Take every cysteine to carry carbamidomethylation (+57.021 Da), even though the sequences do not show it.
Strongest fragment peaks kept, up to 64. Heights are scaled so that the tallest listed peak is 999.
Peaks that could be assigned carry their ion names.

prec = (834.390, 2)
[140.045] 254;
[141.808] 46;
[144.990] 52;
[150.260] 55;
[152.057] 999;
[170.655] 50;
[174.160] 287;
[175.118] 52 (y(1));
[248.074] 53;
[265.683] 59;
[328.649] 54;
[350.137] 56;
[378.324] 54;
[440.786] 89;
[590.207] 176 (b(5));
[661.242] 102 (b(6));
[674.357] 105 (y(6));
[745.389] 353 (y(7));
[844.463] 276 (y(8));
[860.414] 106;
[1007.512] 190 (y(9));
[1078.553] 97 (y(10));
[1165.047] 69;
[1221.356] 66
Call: (pyro)-QEYDAAYVAQQTAAR, 0.90
Modified residues: cyclisation to pyroglutamate on the N-terminus | Calculated mass: 1666.7587 Da | Intensity explained: 36% | Bond coverage: 6 of 14 | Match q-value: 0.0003 | From protein: Structural maintenance of chromosomes protein 3 (smc-3, B2FDA8) | Location: 461-475 | Protein's organism: Caenorhabditis elegans | Observed mass: 1666.765 Da | Residues the ladder does not order: Q1-A5, Q10-A14

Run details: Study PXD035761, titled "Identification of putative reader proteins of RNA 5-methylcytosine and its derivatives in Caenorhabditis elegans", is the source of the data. The sample was taken from Caenorhabditis elegans. Sample conditions: material: whole worm lysate, RNA bait pulldown; time: gravid adult; medium: NGM plates with E. coli HB101. The protease used was trypsin. Mass spectrometer used: Q Exactive. Peaks come from MaxQuant's processed lists, in which most multiply charged fragments are given as 1+.